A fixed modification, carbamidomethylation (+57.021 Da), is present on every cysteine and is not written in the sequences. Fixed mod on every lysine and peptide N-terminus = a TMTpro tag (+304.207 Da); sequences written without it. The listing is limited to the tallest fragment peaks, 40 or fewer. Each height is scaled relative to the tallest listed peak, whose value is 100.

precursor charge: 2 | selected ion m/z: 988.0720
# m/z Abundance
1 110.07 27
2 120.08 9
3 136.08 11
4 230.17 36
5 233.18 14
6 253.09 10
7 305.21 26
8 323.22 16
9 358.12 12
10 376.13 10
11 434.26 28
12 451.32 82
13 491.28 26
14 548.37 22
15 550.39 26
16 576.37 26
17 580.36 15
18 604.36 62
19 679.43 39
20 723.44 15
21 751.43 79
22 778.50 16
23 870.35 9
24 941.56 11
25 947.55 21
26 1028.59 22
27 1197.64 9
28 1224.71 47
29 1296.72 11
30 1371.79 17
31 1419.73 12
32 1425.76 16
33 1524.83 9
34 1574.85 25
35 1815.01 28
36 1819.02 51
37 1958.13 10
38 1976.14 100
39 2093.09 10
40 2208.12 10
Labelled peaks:
m/z 451.32: y1 +K
m/z 550.39: y2 +V
m/z 679.43: y3 +E
m/z 778.50: y4 +V
m/z 941.56: y5 +Y
m/z 1028.59: y6 +S
m/z 1224.71: y8 +PV
m/z 1371.79: y9 +F
m/z 434.26: b1 +Q[Deamidated]
m/z 491.28: b2 +G
m/z 604.36: b3 +I
m/z 751.43: b4 +F
m/z 947.55: b6 +PV
m/z 1197.64: b8 +SY
m/z 1296.72: b9 +V
m/z 1425.76: b10 +E
m/z 1524.83: b11 +V
m/z 576.37: a3
m/z 723.44: a4
m/z 120.08: imm(F)
m/z 136.08: imm(Y)
m/z 305.21: cleaved tag
Likeliest peptide: Q[Deamidated]GIFPVSYVEVK - very strong
Mods: deamidation on Q1
Elemental formula: C81[13C]14H149N15[15N]4O25
Calculated mass: 1974.1323 Da
Bond coverage: 10 of 11
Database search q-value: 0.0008
Protein's organism: Python bivittatus
Order taken from the database: P5-V6

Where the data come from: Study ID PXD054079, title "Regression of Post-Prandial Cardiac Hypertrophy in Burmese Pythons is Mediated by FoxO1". Organism of origin: Python bivittatus. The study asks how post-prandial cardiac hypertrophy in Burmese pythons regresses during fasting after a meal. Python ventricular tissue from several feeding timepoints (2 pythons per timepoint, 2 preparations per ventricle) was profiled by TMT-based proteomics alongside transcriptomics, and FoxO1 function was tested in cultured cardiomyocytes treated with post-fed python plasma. Experimental condition: material: heart ventricle tissue; mixed: pooled feeding timepoints (TMT multiplex). The enzyme used for digestion was trypsin. Run on Q Exactive HF-X. Where isotope peaks gave a fragment's charge, it was converted to its singly charged m/z.